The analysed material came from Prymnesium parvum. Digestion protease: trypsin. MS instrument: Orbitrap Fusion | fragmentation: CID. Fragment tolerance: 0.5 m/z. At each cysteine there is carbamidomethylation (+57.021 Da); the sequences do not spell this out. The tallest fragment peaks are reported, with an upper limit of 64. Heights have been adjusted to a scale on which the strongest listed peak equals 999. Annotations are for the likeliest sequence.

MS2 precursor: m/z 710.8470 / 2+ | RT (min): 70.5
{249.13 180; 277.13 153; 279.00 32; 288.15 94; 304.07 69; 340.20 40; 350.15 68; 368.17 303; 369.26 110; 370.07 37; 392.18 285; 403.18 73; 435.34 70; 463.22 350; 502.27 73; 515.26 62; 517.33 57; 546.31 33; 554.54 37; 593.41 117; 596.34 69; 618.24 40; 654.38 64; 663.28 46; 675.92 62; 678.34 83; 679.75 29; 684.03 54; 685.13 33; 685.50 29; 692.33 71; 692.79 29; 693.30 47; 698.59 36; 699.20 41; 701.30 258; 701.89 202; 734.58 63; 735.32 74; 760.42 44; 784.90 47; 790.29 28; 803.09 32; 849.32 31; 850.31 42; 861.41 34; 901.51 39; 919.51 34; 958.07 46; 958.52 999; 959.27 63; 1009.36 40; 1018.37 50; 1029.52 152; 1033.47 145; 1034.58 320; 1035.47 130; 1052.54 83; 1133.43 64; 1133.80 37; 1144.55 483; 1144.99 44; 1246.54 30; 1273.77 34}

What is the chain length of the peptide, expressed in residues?
12 amino acid residues.

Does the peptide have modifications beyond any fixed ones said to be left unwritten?
None to report.

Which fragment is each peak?
- 249.13: a2
- 277.13: b2
- 288.15: y2
- 392.18: b3
- 403.18: y3
- 463.22: b4
- 502.27: y4
- 515.26: y9(2+)
- 654.38: y11(2+)
- 701.89: parent-H2O(2+)
- 760.42: y6
- 790.29: b7
- 861.41: y7
- 901.51: b8-H2O
- 919.51: b8
- 958.52: y8
- 1018.37: b9
- 1029.52: y9
- 1133.43: b10
- 1144.55: y10
- 1246.54: b11

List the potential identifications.
IYDAPTEEVDLR [high]

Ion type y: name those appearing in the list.
y2, y3, y4, y6, y7, y8, y9, y10 and y11.

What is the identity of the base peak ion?
Ion: y8. m/z: 958.52. Corresponds to the last 8 residues (PTEEVDLR), charge 1+.

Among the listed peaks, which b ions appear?
b2, b3, b4, b7, b8, b9, b10 and b11.

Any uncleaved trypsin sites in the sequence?
Count: 0.